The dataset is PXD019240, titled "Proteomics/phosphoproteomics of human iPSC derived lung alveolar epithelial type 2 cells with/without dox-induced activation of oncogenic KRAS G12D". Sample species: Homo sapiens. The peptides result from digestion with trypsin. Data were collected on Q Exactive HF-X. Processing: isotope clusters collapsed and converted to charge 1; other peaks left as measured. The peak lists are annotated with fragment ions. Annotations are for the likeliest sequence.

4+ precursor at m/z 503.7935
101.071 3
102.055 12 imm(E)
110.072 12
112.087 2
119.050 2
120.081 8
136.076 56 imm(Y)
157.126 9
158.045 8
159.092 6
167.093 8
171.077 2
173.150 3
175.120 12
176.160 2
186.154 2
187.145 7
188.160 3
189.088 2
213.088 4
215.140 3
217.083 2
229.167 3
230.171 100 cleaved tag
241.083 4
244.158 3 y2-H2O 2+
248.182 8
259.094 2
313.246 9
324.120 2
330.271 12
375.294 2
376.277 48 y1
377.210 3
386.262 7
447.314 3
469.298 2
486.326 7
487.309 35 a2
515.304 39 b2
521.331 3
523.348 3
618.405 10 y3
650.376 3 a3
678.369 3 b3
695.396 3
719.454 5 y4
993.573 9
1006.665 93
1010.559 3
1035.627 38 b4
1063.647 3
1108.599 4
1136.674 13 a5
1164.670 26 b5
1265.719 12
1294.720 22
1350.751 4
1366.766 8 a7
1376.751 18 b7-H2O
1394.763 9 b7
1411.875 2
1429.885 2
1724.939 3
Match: (tmt)-GK(succ)YK(tmt)EETIEK(tmt)
Estimated probability: 0.90
Modifications: a TMT 6/10/11-plex tag on the N-terminus, succinylation on K2, a TMT 6/10/11-plex tag on K4 and a TMT 6/10/11-plex tag on K10
Theoretical neutral mass: 2011.1446 Da
Mass error: +0.1 ppm
Backbone bonds with an ion: 7 of 9
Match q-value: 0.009
From protein: Large ribosomal subunit protein uL24 (RPL26, P61254)
Measured neutral mass: 2011.145 Da